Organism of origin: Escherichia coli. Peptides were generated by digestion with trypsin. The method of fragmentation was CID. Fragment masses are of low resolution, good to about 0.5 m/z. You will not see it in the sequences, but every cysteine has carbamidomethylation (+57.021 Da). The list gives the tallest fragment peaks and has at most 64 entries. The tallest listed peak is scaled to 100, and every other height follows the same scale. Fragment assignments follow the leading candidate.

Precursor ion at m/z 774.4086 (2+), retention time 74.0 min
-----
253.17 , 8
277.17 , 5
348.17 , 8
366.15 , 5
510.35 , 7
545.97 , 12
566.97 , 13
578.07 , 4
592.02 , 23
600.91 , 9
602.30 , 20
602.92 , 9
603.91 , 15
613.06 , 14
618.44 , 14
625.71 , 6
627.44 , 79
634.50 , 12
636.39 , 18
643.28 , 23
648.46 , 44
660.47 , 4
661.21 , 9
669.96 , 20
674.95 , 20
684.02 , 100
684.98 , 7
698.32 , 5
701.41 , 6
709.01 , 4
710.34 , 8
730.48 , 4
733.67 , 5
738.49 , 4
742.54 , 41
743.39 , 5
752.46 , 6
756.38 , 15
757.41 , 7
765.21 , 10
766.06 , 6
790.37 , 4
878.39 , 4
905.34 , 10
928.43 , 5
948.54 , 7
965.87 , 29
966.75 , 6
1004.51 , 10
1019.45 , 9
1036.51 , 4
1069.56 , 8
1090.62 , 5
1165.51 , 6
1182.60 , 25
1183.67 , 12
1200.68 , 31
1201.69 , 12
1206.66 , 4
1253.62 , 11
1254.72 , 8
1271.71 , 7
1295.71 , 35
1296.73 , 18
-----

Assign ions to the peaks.
253.17: y2, 366.15: y3, 1004.51: y9, 1200.68: y11, 600.91: y11++, 1271.71: y12, 636.39: y12++, 277.17: b2, 348.17: b3, 1069.56: b10, 1182.60: b11, 1295.71: b12, 648.46: b12++, 684.02: b13++, 1253.62: y12-H2O, 627.44: y12-H2O++, 592.02: b11++ or y11-H2O++, 765.21: precursor-H2O++, 1183.67: b11 13C, 1201.69: y11 13C, 1254.72: y12-H2O 13C, 1296.73: b12 13C

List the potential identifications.
1. IYAPVGTHETLLAY, probability 99%

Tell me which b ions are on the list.
b2, b3, b10, b11, b12 and b13.

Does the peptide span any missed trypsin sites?
No missed sites.

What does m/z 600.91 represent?
m/z: 600.91 | Ion: y11++ | Description: the last 11 residues (PVGTHETLLAY), charge 2+

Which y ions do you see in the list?
y2, y3, y9, y11 and y12.